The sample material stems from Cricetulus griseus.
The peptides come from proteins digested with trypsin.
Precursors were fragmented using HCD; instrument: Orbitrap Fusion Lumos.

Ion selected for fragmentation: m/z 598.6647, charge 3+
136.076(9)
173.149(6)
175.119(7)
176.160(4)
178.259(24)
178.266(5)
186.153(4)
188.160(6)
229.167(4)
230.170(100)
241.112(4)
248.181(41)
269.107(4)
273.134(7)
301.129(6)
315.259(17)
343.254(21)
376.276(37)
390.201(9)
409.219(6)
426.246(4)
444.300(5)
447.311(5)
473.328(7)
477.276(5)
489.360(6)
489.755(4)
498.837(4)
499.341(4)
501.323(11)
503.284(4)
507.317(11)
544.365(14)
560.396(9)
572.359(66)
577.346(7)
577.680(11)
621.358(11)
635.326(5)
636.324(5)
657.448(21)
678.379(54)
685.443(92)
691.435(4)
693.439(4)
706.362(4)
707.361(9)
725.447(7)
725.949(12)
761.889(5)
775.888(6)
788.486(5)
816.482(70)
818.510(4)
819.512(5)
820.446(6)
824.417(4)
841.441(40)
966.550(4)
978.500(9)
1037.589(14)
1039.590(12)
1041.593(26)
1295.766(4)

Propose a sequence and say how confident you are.
1. [TMT6plex]-LTGAIMHYGNMK[TMT6plex]	99%

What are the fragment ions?
230.170 = tag ion; 685.443 = b5; 816.482 = b6; 572.359 = b4; 678.379 = y4; 841.441 = y5; 376.276 = y1; 657.448 = a5; 343.254 = b1; 315.259 = a1; 544.365 = a4; 501.323 = b3; 507.317 = y2; 621.358 = y3; 136.076 = imm(Y); 978.500 = y6; 473.328 = a3; 273.134 = internal HY-CO; 301.129 = internal HY; 444.300 = b2; 788.486 = a6; 477.276 = b7 2+; 269.107 = internal MH; 489.755 = y6 2+; 241.112 = internal MH-CO; 824.417 = y5-NH3